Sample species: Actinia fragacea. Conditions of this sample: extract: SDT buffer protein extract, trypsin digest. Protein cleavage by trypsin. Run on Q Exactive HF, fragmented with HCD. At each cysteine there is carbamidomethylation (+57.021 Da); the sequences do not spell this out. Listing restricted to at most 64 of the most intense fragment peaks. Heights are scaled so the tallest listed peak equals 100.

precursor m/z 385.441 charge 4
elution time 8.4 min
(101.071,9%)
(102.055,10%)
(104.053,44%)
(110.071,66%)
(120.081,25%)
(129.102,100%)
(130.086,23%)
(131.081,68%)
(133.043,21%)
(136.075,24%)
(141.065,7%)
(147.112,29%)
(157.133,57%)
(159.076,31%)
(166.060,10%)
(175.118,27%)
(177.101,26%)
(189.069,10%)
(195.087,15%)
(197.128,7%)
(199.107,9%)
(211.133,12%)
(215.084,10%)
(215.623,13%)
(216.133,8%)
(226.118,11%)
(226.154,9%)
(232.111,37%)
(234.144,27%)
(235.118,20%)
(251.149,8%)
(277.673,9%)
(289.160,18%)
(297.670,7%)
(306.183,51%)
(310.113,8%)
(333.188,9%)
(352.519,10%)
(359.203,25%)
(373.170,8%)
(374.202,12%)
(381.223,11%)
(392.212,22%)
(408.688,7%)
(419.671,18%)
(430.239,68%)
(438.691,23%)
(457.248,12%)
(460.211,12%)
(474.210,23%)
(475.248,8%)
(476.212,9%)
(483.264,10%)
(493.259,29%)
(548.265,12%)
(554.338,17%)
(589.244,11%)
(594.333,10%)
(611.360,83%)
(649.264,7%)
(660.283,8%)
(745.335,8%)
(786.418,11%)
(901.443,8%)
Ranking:
- AICVGHDGGNKPGTR - 0.85
Mods: only the fixed ones
Calculated monoisotopic mass: 1537.7420 Da
Matched intensity: 21%
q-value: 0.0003
Protein match: Uncharacterized protein LOC116290008 (LOC116290008, A0A6P8H8T6)
Termini: one end was not made by the enzyme
Marked peaks:
110.071 H immonium
133.043 C(cam) immonium
157.133 a2
175.118 y1
215.623 y4²⁺
333.188 y3
430.239 y4
548.265 y11²⁺
786.418 y8
901.443 y9